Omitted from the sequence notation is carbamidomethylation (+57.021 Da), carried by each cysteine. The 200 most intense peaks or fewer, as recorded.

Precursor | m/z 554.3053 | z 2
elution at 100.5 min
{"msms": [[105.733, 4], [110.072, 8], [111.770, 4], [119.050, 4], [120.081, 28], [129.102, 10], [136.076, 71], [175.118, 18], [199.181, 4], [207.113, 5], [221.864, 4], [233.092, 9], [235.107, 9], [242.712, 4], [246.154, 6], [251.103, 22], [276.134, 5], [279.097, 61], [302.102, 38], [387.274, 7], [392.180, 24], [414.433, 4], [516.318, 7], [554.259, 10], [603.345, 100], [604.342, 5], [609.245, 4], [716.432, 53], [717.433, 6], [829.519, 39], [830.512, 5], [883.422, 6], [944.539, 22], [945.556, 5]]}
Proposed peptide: YDLLSELVR (confident, 99%)
PTMs: none
Calculated monoisotopic mass: 1106.5972 Da
Share of listed intensity explained: 70%
Neutral mass: 1106.596 Da
Order not fixed by the main ion series: L7-V8
Fragment annotation: 175.118 (y1 +R); 387.274 (y3 +LV); 516.318 (y4 +E); 603.345 (y5 +S); 716.432 (y6 +L); 829.519 (y7 +L); 944.539 (y8 +D); 279.097 (b2 +YD); 392.180 (b3 +L); 251.103 (a2); 136.076 (Y immonium); 717.433 (y6 13C)

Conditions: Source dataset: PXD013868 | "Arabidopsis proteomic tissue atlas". The sample analysed here came from Arabidopsis thaliana. Sample details: strain: Columbia-0; genotype: wild type. Digestion: trypsin. The peptide ions were fragmented by HCD; the mass spectrometer was Q Exactive HF.